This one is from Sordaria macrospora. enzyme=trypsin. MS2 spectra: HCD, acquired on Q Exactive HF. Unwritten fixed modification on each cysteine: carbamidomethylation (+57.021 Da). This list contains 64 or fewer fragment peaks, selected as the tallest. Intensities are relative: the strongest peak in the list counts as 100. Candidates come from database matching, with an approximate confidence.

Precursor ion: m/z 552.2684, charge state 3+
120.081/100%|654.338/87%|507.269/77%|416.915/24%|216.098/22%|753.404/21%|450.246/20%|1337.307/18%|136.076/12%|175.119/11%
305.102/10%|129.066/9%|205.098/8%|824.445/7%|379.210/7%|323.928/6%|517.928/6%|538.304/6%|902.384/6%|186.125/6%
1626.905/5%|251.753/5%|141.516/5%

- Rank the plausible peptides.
  TNVNSDEAAVFGAGFR
How sure: very strong

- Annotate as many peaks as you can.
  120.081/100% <imm F>|654.338/87% <y6>|507.269/77% <y5>|416.915/24% <none>|216.098/22% <b2>|753.404/21% <y7>|450.246/20% <y4>|1337.307/18% <none>|136.076/12% <none>|175.119/11% <y1>
305.102/10% <none>|129.066/9% <int GA>|205.098/8% <int FG>|824.445/7% <y8>|379.210/7% <y3>|323.928/6% <none>|517.928/6% <none>|538.304/6% <none>|902.384/6% <b9>|186.125/6% <none>
1626.905/5% <none>|251.753/5% <none>|141.516/5% <none>

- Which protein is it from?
  Uncharacterized protein (SMACR_08187, A0A8S8ZLK3), residues 431 to 446.

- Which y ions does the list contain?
  y1, y3, y4, y5, y6, y7 and y8.